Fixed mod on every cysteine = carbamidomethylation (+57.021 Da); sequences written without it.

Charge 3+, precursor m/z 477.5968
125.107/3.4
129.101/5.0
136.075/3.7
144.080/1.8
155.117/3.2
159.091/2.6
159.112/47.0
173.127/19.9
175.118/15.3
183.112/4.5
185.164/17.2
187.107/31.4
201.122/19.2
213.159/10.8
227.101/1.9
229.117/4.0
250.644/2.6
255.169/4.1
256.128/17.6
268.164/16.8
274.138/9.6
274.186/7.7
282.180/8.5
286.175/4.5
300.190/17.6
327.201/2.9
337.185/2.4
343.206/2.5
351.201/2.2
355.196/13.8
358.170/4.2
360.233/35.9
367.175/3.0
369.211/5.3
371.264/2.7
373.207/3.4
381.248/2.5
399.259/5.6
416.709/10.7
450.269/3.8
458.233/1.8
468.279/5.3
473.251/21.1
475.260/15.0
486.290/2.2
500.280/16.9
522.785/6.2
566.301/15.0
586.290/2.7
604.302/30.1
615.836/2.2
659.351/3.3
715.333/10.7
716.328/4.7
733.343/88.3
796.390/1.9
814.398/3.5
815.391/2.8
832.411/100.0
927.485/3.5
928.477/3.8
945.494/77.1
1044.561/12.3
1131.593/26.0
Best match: LSVSVLVEEDGKR [very high]
Modified residues: none
Chemical formula: C61H107N17O22
Theoretical neutral mass: 1429.7777 Da
Intensity explained: 89%
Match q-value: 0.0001
Neutral mass: 1429.769 Da
Residues the ladder does not order: G11-K12
Identified fragments:
y1+	175.118
y3+	360.233
y4+	475.260
y5+	604.302
y6+	733.343
y6++	367.175
y7+	832.411
y7++	416.709
y8+	945.494
y8++	473.251
y9+	1044.561
y9++	522.785
y10+	1131.593
y10++	566.301
y11++	615.836
y12++	659.351
b2+	201.122
b3+	300.190
b5+	486.290
y3-NH3+	343.206
y4-NH3+	458.233
y5-H2O+	586.290
y6-H2O+	715.333
y6-H2O++	358.170
y7-H2O+	814.398
y7-NH3+	815.391
y8-H2O+	927.485
y8-NH3+	928.477
b2-H2O+	183.112
b3-H2O+	282.180
b4-H2O+	369.211
b5-H2O+	468.279
a2+	173.127
internal SV-CO	159.112
internal VL-CO	185.164
internal SV	187.107
internal VL	213.159
internal VE	229.117
internal SVS-H2O	256.128
internal VSV-H2O	268.164
internal SVS	274.138
internal VSV	286.175
internal SVSV	373.207
internal VSVL	399.259

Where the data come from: The digest was prepared with trypsin. MS instrument: Orbitrap Fusion Lumos | fragmentation: HCD.